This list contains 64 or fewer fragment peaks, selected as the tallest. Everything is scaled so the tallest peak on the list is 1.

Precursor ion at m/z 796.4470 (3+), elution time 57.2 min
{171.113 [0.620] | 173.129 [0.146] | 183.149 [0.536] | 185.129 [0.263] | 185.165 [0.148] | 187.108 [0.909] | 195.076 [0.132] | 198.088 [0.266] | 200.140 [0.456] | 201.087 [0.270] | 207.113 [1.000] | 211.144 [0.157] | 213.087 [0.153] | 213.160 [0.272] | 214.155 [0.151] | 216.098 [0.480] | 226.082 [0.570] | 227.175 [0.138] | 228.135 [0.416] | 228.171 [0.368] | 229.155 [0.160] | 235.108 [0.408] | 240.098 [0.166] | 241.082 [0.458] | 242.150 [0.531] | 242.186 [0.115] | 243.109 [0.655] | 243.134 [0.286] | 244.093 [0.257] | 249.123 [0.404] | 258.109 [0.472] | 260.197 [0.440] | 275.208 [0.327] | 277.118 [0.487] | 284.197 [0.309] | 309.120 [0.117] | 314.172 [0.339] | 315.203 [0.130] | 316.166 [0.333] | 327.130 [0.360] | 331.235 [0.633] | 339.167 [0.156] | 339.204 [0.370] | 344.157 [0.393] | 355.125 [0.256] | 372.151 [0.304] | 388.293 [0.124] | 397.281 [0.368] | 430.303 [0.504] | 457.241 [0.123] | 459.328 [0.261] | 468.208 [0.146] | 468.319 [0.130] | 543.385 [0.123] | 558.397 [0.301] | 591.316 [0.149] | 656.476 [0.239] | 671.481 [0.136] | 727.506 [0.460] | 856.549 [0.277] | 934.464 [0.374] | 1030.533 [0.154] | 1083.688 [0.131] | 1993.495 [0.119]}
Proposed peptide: VSFETNQLQENLEALLVALKK
P(correct): 90%
Runners-up: nothing close
Modifications: none
Formula: C107H179N27O34
Theoretical neutral mass: 2386.3108 Da
Mass error: +3.5 ppm
Matched intensity: 12%
Bonds covered: 6 of 20
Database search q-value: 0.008
Source protein: Large ribosomal subunit protein uL1 (rplA, A0A191W0Z2)
Residues: 178-198
Measured neutral mass: 2386.319 Da
Order taken from the database: V1-S2, F3-L15
Matched peaks:
{171.113 [0.620] (?) | 173.129 [0.146] (?) | 183.149 [0.536] (?) | 185.129 [0.263] (?) | 185.165 [0.148] (?) | 187.108 [0.909] (b(2)) | 195.076 [0.132] (?) | 198.088 [0.266] (?) | 200.140 [0.456] (?) | 201.087 [0.270] (?) | 207.113 [1.000] (?) | 211.144 [0.157] (?) | 213.087 [0.153] (?) | 213.160 [0.272] (?) | 214.155 [0.151] (?) | 216.098 [0.480] (?) | 226.082 [0.570] (?) | 227.175 [0.138] (?) | 228.135 [0.416] (?) | 228.171 [0.368] (?) | 229.155 [0.160] (?) | 235.108 [0.408] (?) | 240.098 [0.166] (?) | 241.082 [0.458] (?) | 242.150 [0.531] (?) | 242.186 [0.115] (?) | 243.109 [0.655] (?) | 243.134 [0.286] (?) | 244.093 [0.257] (?) | 249.123 [0.404] (?) | 258.109 [0.472] (?) | 260.197 [0.440] (?) | 275.208 [0.327] (y(2)) | 277.118 [0.487] (?) | 284.197 [0.309] (?) | 309.120 [0.117] (?) | 314.172 [0.339] (?) | 315.203 [0.130] (?) | 316.166 [0.333] (b(3)-H2O) | 327.130 [0.360] (?) | 331.235 [0.633] (?) | 339.167 [0.156] (?) | 339.204 [0.370] (?) | 344.157 [0.393] (?) | 355.125 [0.256] (?) | 372.151 [0.304] (?) | 388.293 [0.124] (y(3)) | 397.281 [0.368] (?) | 430.303 [0.504] (?) | 457.241 [0.123] (?) | 459.328 [0.261] (y(4)) | 468.208 [0.146] (?) | 468.319 [0.130] (?) | 543.385 [0.123] (?) | 558.397 [0.301] (y(5)) | 591.316 [0.149] (?) | 656.476 [0.239] (?) | 671.481 [0.136] (y(6)) | 727.506 [0.460] (?) | 856.549 [0.277] (?) | 934.464 [0.374] (?) | 1030.533 [0.154] (?) | 1083.688 [0.131] (?) | 1993.495 [0.119] (?)}

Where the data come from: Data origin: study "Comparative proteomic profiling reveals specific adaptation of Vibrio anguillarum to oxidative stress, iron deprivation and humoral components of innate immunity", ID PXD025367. Source organism: Vibrio anguillarum. Protein digestion was performed with trypsin. Setup: Q Exactive, HCD.